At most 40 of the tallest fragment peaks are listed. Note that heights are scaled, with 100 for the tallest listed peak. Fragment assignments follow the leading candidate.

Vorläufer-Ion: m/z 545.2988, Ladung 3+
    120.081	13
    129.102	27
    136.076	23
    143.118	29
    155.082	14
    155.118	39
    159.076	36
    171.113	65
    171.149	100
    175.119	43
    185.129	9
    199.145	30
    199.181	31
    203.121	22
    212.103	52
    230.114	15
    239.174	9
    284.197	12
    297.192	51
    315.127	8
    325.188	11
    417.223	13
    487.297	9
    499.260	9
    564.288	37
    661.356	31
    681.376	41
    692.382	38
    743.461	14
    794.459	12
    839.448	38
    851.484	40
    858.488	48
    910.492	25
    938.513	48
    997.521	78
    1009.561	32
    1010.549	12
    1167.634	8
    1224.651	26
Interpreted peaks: 175.119 = y1, 417.223 = y3, 564.288 = y4, 692.382 = y5, 839.448 = y6, 910.492 = y7, 997.521 = y8, 499.260 = y8^2, 1167.634 = y10, 1224.651 = y11, 661.356 = y12^2, 199.145 = b2, 171.149 = a2, 143.118 = int. GI-CO, 155.082 = int. PG, 159.076 = int. SA, 171.113 = int. GI, 212.103 = int. NP, 325.188 = int. PGGI, 120.081 = imm. F
Proposed peptide: VVNPGGISAFKFNQR
Certainty: secure, 99%
Mods: none
Share of listed intensity explained: 58%
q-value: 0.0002
Source protein: Formylmethanofuran dehydrogenase, subunit A (SAMN04488557_3754, A0A1I7NVB7)
Order not shown by the fragments: G6-I7, N13-Q14

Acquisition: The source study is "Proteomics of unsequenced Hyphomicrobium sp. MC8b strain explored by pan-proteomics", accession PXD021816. Sample source (organism): Hyphomicrobium sp. MC8b. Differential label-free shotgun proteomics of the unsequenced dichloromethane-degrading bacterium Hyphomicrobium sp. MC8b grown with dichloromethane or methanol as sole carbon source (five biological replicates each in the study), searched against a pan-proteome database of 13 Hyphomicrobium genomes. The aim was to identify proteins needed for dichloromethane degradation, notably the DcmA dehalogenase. Proteolytic enzyme: trypsin. Mass spectrometer: Q Exactive HF.